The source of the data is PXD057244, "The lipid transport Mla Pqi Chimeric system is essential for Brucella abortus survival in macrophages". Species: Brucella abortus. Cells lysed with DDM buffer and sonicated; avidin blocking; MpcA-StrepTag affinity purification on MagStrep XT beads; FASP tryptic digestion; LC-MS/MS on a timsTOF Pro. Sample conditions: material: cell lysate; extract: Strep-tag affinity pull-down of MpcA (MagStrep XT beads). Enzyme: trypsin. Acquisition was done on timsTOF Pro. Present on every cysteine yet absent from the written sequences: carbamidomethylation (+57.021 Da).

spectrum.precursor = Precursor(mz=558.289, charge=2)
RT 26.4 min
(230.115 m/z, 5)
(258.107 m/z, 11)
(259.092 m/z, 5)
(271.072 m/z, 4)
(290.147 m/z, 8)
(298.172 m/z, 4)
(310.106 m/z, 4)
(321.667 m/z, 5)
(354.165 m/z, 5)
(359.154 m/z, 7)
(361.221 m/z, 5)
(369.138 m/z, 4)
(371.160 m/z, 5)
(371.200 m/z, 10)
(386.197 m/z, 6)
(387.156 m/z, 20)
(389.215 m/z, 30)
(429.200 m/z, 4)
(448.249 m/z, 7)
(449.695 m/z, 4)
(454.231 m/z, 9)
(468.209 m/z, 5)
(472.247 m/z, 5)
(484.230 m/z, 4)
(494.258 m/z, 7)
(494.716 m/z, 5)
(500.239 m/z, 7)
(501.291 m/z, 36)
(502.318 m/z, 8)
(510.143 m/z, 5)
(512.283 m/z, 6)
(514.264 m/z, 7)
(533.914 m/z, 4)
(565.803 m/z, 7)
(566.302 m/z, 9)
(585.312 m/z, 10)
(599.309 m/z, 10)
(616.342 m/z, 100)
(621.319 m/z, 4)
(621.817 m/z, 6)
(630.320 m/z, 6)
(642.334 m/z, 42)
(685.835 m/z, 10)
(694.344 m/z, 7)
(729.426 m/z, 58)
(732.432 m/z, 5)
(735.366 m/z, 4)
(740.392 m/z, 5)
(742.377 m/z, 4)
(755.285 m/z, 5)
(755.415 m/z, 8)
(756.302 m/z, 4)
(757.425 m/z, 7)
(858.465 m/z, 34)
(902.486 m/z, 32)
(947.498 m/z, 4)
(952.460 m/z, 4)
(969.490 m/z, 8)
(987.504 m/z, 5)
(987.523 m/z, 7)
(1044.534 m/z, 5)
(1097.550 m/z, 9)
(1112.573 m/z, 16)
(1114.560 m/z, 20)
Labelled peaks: 230.12 is a3, 258.11 is b3, 259.09 is internal EE, 290.15 is y2, 359.15 is a4, 369.14 is b4-H2O, 371.20 is y3-H2O, 387.16 is b4, 389.22 is y3, 429.20 is internal GEEL, 494.26 is y8^2, 500.24 is b5, 514.26 is y9-NH3^2, 599.31 is y5-NH3, 616.34 is y5, 729.43 is y6, 858.47 is y7, 969.49 is y8-H2O, 987.50 is y8, 1044.53 is y9
Best candidate: AGEELNLVDR
ID confidence: 0.99
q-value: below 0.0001
From protein: Aspartate--tRNA(Asp/Asn) ligase (aspS, Q57DZ8)
Protein's organism: Brucella abortus
Neutral mass: 1114.563 Da